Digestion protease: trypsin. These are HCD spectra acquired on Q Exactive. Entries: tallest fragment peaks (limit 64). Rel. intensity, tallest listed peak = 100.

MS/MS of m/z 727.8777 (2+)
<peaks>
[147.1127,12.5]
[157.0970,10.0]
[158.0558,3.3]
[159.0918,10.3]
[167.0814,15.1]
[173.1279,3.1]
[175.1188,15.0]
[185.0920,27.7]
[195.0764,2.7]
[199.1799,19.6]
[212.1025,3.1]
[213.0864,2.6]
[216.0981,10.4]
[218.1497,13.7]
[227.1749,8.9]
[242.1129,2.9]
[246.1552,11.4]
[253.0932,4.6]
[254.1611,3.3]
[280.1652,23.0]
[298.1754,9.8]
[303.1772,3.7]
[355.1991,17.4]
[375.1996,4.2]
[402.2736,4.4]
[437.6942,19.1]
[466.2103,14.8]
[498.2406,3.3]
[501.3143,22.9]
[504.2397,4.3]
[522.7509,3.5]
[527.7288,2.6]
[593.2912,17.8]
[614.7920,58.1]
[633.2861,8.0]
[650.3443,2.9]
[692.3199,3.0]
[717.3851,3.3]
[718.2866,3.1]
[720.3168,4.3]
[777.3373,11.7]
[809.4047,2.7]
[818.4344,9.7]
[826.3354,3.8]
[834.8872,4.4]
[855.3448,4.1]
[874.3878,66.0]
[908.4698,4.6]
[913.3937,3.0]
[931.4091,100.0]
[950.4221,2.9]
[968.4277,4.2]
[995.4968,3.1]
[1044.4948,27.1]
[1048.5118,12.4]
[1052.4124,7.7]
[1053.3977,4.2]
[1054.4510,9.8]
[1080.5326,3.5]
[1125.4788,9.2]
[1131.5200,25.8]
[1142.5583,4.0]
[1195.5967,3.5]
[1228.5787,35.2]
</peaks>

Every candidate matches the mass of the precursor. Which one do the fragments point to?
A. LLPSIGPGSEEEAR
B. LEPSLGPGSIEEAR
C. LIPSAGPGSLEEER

(A)
Series b and y, matched ions: 17 for A, 4 for B and 7 for C.

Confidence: 99%
Peaks accounted for:
- 175.1188: y1
- 246.1552: y2
- 375.1996: y3
- 504.2397: y4
- 633.2861: y5
- 720.3168: y6
- 777.3373: y7
- 874.3878: y8
- 437.6942: y8++
- 931.4091: y9
- 466.2103: y9++
- 1044.4948: y10
- 522.7509: y10++
- 1131.5200: y11
- 1228.5787: y12
- 614.7920: y12++
- 227.1749: b2
- 913.3937: y9-H2O
- 199.1799: a2
- 157.0970: int. PS-CO
- 167.0814: int. PS-H2O
- 185.0920: int. PS
- 212.1025: int. GPG
- 242.1129: int. PGS
- 280.1652: int. LPS-H2O
- 298.1754: int. LPS
- 355.1991: int. PSIG